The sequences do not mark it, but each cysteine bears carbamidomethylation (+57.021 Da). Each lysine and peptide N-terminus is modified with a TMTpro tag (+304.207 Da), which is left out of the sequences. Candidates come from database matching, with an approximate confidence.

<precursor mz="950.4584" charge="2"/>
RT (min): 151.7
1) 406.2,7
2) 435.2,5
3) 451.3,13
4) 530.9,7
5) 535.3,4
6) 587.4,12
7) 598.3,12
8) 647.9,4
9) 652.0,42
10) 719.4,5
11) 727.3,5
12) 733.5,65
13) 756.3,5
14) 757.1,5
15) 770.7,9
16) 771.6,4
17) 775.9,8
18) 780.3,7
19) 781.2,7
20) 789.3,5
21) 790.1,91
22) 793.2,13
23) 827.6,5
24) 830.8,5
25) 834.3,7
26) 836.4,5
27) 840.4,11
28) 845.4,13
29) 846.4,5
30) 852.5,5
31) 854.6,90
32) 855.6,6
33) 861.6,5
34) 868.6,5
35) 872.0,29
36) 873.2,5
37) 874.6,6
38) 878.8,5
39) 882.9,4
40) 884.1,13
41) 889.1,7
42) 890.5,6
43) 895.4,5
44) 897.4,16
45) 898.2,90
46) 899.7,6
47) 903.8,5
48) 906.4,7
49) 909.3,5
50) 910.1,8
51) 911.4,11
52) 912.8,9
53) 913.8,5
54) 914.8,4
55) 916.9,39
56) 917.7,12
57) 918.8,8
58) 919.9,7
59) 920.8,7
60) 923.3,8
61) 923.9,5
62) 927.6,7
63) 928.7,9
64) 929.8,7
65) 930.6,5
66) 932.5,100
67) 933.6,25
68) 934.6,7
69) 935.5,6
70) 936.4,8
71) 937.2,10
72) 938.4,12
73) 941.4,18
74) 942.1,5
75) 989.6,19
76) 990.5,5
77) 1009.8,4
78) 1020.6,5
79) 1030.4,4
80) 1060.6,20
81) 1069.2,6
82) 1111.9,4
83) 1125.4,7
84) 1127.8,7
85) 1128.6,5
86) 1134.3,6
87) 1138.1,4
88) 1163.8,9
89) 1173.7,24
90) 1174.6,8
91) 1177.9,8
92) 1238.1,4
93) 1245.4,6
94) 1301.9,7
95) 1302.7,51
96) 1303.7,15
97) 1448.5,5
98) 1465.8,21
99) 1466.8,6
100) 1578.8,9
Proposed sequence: FCYDVALEYLESS
Estimated confidence: 0.90
PTMs: only the fixed ones
Molecular formula: C80[13C]7H127N15[15N]2O28S
Precursor mass error: +4.7 ppm
Backbone bonds with an ion: 7 of 12
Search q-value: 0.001
Protein's organism: Homo sapiens
Neutral mass: 1898.902 Da
Matched peaks: 435.2 (y4) | 598.3 (y5) | 727.3 (y6) | 840.4 (y7) | 890.5 (b4) | 911.4 (y8) | 941.4 (p-H2O^2+) | 989.6 (b5) | 990.5 (b5 isotope) | 1060.6 (b6) | 1173.7 (b7) | 1174.6 (b7 isotope) | 1302.7 (b8) | 1303.7 (b8 isotope) | 1465.8 (b9) | 1466.8 (b9 isotope) | 1578.8 (b10)

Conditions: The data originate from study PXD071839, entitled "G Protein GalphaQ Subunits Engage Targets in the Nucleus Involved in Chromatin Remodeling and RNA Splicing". The analysed material came from Homo sapiens. The sample: strain: HEK293A; material: cells; extract: streptavidin pulldown of biotinylated proteins; multiplexed conditions: Galphaq(Q209L)-TurboID, Galphaq(wild type)-TurboID, TurboID-CaaX control. For digestion, trypsin was used. Precursors were fragmented using CID; instrument: Orbitrap Fusion. Fragment m/z values are accurate only to about 0.5.